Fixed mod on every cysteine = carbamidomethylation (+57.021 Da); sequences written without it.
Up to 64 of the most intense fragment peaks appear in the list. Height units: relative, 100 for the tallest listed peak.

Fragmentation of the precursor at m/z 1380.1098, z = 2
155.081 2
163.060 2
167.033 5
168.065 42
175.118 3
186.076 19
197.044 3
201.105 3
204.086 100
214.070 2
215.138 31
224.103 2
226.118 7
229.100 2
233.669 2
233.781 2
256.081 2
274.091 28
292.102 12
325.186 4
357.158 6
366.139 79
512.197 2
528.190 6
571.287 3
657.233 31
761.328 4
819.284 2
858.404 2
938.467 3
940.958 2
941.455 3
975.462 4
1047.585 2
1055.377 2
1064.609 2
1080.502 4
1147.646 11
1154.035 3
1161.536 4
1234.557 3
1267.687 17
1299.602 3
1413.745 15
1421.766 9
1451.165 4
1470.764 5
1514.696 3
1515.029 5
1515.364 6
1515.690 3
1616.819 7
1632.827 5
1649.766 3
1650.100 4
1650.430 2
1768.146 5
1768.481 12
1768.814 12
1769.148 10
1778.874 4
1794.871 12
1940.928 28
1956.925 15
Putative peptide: TLTLFN(HexNAc3Hex4Fuc1NeuAc1)VTR (confidence 90%)
Modified residues: an N-glycan of composition HexNAc3Hex4Fuc1NeuAc1 on N6; Calculated mass: 2758.2053 Da; Explained intensity: 68%; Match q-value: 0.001; Neutral mass: 2758.205 Da
Fragment annotation:
155.081 2 unassigned
163.060 2 unassigned
167.033 5 unassigned
168.065 42 HexNAc-2H2O oxonium
175.118 3 y1
186.076 19 HexNAc-H2O oxonium
197.044 3 unassigned
201.105 3 unassigned
204.086 100 HexNAc oxonium
214.070 2 unassigned
215.138 31 b2
224.103 2 unassigned
226.118 7 unassigned
229.100 2 unassigned
233.669 2 unassigned
233.781 2 unassigned
256.081 2 unassigned
274.091 28 NeuAc-H2O oxonium
292.102 12 NeuAc oxonium
325.186 4 unassigned
357.158 6 unassigned
366.139 79 HexHexNAc oxonium
512.197 2 HexHexNAcFuc oxonium
528.190 6 Hex2HexNAc oxonium
571.287 3 unassigned
657.233 31 HexHexNAcNeuAc oxonium
761.328 4 unassigned
819.284 2 unassigned
858.404 2 unassigned
938.467 3 unassigned
940.958 2 unassigned
941.455 3 unassigned
975.462 4 unassigned
1047.585 2 unassigned
1055.377 2 unassigned
1064.609 2 Y0
1080.502 4 unassigned
1147.646 11 unassigned
1154.035 3 unassigned
1161.536 4 unassigned
1234.557 3 unassigned
1267.687 17 Y1
1299.602 3 unassigned
1413.745 15 Y1+Fuc
1421.766 9 unassigned
1451.165 4 unassigned
1470.764 5 Y2
1514.696 3 unassigned
1515.029 5 unassigned
1515.364 6 unassigned
1515.690 3 unassigned
1616.819 7 Y2+Fuc
1632.827 5 Y3
1649.766 3 unassigned
1650.100 4 unassigned
1650.430 2 unassigned
1768.146 5 unassigned
1768.481 12 unassigned
1768.814 12 unassigned
1769.148 10 unassigned
1778.874 4 unassigned
1794.871 12 Y4
1940.928 28 unassigned
1956.925 15 Y5

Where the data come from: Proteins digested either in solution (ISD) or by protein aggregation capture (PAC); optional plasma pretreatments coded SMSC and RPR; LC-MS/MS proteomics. Protein digestion was performed with trypsin. Note that fragmentation was by HCD.